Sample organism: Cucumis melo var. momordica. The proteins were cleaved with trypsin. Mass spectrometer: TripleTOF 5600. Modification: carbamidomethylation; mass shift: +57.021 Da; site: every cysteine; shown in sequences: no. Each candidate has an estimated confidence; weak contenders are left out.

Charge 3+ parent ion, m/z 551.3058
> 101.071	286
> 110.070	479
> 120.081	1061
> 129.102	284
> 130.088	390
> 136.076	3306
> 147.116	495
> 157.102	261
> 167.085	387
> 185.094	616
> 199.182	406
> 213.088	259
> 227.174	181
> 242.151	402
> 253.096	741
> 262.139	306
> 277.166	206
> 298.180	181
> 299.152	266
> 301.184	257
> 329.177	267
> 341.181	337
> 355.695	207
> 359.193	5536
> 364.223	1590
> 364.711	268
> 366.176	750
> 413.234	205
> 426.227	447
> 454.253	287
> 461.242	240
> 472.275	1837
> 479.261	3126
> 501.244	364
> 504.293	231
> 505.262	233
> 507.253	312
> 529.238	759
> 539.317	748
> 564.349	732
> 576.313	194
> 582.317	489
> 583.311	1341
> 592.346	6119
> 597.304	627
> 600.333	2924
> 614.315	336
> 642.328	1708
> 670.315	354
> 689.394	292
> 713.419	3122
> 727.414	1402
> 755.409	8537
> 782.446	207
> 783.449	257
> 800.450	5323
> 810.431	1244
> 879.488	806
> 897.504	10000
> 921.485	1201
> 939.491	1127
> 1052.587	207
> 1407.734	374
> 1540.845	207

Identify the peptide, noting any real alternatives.
#1 ILHDLYPSLQLPDK - 0.99

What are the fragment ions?
Imm-Q: 101.071
Imm-H: 110.070
y1-H2O: 129.102
y1-NH3: 130.088
Imm-Y: 136.076
a2: 199.182
internal PD: 213.088
b2: 227.174
internal LQ: 242.151
y2: 262.139
y3-H2O: 341.181
y3: 359.193
internal LHD: 366.176
internal LYPS: 461.242
y4: 472.275
b4: 479.261
internal HDLY: 529.238
internal PSLQL: 539.317
a5: 564.349
y5-H2O: 582.317
y5-NH3: 583.311
b5: 592.346
y5: 600.333
y6: 713.419
a6: 727.414
b6: 755.409
y7-H2O: 782.446
y7: 800.450
y8-H2O: 879.488
y8: 897.504
b8-H2O: 921.485
b8: 939.491
b9: 1052.587
y12-H2O: 1407.734

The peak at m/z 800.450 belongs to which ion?
That's y7 at m/z 800.450, in other words the last 7 residues (SLQLPDK), charge 1+.

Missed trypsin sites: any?
No missed cleavages.